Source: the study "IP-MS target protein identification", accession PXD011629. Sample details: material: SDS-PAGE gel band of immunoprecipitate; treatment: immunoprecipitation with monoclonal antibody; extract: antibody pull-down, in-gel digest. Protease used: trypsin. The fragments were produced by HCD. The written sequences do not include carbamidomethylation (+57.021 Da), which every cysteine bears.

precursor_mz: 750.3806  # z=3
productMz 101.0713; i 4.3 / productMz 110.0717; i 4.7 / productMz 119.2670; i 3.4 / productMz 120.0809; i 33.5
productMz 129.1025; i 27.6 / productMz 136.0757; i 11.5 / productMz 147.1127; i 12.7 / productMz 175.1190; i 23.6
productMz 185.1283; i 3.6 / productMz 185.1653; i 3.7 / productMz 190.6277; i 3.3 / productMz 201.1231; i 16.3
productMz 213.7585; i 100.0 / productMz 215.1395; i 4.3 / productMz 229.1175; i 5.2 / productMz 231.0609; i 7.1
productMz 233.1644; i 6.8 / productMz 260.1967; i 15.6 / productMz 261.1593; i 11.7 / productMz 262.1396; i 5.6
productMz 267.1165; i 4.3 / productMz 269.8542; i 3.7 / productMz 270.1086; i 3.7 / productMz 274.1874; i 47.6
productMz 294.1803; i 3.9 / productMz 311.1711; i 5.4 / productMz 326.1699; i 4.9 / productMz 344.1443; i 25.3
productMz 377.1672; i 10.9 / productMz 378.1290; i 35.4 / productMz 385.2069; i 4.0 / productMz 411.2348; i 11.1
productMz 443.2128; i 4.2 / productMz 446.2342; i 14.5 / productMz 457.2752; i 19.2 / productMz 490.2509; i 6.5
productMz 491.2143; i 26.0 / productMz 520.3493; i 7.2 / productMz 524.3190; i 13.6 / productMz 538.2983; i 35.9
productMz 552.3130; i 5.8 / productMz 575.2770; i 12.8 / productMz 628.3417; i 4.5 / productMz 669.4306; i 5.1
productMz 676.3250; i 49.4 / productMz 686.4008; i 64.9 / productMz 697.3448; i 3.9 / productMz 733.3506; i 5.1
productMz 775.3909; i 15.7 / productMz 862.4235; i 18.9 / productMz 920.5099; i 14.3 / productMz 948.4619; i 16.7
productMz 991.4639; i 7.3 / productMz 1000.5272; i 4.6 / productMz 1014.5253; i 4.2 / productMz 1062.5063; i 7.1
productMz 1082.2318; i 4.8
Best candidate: DDLVTVKTPAFAESVTEGDVR
Probability: 99%
Modifications: none
Elemental formula: C97H157N25O36
Error: -1.0 ppm
Share of listed intensity explained: 32%
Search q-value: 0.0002
Organism: Homo sapiens
Neutral mass: 2248.120 Da
Residues whose order the peaks leave open: T5-F11, G18-D19
Peak annotations:
productMz 101.0713; i 4.3; label ? / productMz 110.0717; i 4.7; label ? / productMz 119.2670; i 3.4; label ? / productMz 120.0809; i 33.5; label imm F
productMz 129.1025; i 27.6; label ? / productMz 136.0757; i 11.5; label ? / productMz 147.1127; i 12.7; label ? / productMz 175.1190; i 23.6; label y(1)
productMz 185.1283; i 3.6; label ? / productMz 185.1653; i 3.7; label ? / productMz 190.6277; i 3.3; label ? / productMz 201.1231; i 16.3; label ?
productMz 213.7585; i 100.0; label ? / productMz 215.1395; i 4.3; label ? / productMz 229.1175; i 5.2; label ? / productMz 231.0609; i 7.1; label b(2)
productMz 233.1644; i 6.8; label ? / productMz 260.1967; i 15.6; label ? / productMz 261.1593; i 11.7; label ? / productMz 262.1396; i 5.6; label ?
productMz 267.1165; i 4.3; label ? / productMz 269.8542; i 3.7; label ? / productMz 270.1086; i 3.7; label ? / productMz 274.1874; i 47.6; label y(2)
productMz 294.1803; i 3.9; label ? / productMz 311.1711; i 5.4; label ? / productMz 326.1699; i 4.9; label ? / productMz 344.1443; i 25.3; label b(3)
productMz 377.1672; i 10.9; label ? / productMz 378.1290; i 35.4; label ? / productMz 385.2069; i 4.0; label ? / productMz 411.2348; i 11.1; label ?
productMz 443.2128; i 4.2; label b(4) / productMz 446.2342; i 14.5; label y(4) / productMz 457.2752; i 19.2; label ? / productMz 490.2509; i 6.5; label ?
productMz 491.2143; i 26.0; label ? / productMz 520.3493; i 7.2; label ? / productMz 524.3190; i 13.6; label ? / productMz 538.2983; i 35.9; label ?
productMz 552.3130; i 5.8; label ? / productMz 575.2770; i 12.8; label y(5) / productMz 628.3417; i 4.5; label ? / productMz 669.4306; i 5.1; label ?
productMz 676.3250; i 49.4; label y(6) / productMz 686.4008; i 64.9; label ? / productMz 697.3448; i 3.9; label ? / productMz 733.3506; i 5.1; label ?
productMz 775.3909; i 15.7; label y(7) / productMz 862.4235; i 18.9; label y(8) / productMz 920.5099; i 14.3; label ? / productMz 948.4619; i 16.7; label ?
productMz 991.4639; i 7.3; label y(9) / productMz 1000.5272; i 4.6; label ? / productMz 1014.5253; i 4.2; label ? / productMz 1062.5063; i 7.1; label y(10)
productMz 1082.2318; i 4.8; label ?